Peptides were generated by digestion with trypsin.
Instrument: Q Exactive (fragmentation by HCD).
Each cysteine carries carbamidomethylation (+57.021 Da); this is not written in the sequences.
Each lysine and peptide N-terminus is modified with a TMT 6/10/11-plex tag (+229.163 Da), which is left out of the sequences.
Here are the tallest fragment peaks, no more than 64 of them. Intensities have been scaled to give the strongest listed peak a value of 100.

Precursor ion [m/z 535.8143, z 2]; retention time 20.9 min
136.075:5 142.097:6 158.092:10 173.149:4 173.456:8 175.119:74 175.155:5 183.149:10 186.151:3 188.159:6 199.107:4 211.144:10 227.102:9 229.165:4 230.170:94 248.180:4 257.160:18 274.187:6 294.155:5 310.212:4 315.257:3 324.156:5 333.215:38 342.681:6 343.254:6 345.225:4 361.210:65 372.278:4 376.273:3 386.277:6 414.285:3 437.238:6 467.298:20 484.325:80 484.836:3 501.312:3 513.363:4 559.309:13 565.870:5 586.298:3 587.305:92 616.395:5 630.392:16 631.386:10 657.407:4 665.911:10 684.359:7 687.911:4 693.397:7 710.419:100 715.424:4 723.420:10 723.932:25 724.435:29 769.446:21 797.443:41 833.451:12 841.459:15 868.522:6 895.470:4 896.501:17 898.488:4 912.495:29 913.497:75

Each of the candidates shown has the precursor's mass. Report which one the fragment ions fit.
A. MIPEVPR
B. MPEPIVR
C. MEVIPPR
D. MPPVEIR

Pick B, MPEPIVR. How many b and y ions does each candidate match? 4 for A, 8 for B, 4 for C and 4 for D.

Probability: 99%
Peak assignments: {"158.092": "y1-17", "175.119": "y1", "183.149": "int PI-28", "199.107": "int PE-28", "211.144": "int PI", "227.102": "int PE", "230.170": "intact tag", "257.160": "y2-17", "274.187": "y2", "310.212": "int PIV", "324.156": "int PEP", "333.215": "a1", "361.210": "b1", "437.238": "int PEPI", "467.298": "y4-17", "484.325": "y4", "559.309": "a3", "587.305": "b3", "684.359": "b4", "693.397": "y6-17", "710.419": "y6", "769.446": "a5", "797.443": "b5"}